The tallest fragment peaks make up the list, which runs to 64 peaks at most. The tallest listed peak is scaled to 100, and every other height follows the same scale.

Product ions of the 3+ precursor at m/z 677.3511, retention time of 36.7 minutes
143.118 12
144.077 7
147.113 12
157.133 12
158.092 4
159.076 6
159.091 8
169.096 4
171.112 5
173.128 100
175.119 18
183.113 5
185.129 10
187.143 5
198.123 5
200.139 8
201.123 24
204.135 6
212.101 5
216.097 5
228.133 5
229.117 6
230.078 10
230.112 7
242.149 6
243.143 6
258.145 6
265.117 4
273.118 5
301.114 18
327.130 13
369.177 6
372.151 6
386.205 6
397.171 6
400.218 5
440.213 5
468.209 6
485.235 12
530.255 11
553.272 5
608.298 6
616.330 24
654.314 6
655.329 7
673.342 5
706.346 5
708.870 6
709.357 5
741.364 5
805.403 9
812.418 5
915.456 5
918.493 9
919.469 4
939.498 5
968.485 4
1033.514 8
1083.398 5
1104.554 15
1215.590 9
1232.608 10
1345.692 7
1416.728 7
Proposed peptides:
* SLGGDAIAIQADSSKPD(cam)SIK (confidence 70%)
* something else (confidence 30%)
Peak annotations:
143.118 12 internal LG-28
144.077 7 n/a
147.113 12 y1
157.133 12 internal AI-28
158.092 4 n/a
159.076 6 n/a
159.091 8 n/a
169.096 4 n/a
171.112 5 internal LG
173.128 100 a2
175.119 18 n/a
183.113 5 b2-18
185.129 10 internal AI
187.143 5 n/a
198.123 5 n/a
200.139 8 n/a
201.123 24 b2
204.135 6 n/a
212.101 5 n/a
216.097 5 n/a
228.133 5 internal LGG
229.117 6 n/a
230.078 10 internal GGD
230.112 7 n/a
242.149 6 internal IQ
243.143 6 n/a
258.145 6 b3
265.117 4 n/a
273.118 5 n/a
301.114 18 internal GGDA
327.130 13 n/a
369.177 6 n/a
372.151 6 n/a
386.205 6 n/a
397.171 6 n/a
400.218 5 internal SSKP
440.213 5 n/a
468.209 6 n/a
485.235 12 internal SKPD(cam)
530.255 11 n/a
553.272 5 n/a
608.298 6 y11-17(2+)
616.330 24 y5
654.314 6 n/a
655.329 7 n/a
673.342 5 y12(2+)
706.346 5 n/a
708.870 6 y13(2+)
709.357 5 n/a
741.364 5 n/a
805.403 9 n/a
812.418 5 n/a
915.456 5 y18(2+)
918.493 9 y8
919.469 4 n/a
939.498 5 n/a
968.485 4 n/a
1033.514 8 y9
1083.398 5 n/a
1104.554 15 y10
1215.590 9 y11-17
1232.608 10 y11
1345.692 7 y12
1416.728 7 y13

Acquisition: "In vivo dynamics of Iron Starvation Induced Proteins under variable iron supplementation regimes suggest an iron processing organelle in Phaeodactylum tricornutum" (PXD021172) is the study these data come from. The sample was sourced from Phaeodactylum tricornutum. The sample: material: cells. Proteins were cut into peptides with trypsin. MS used: Q Exactive Plus.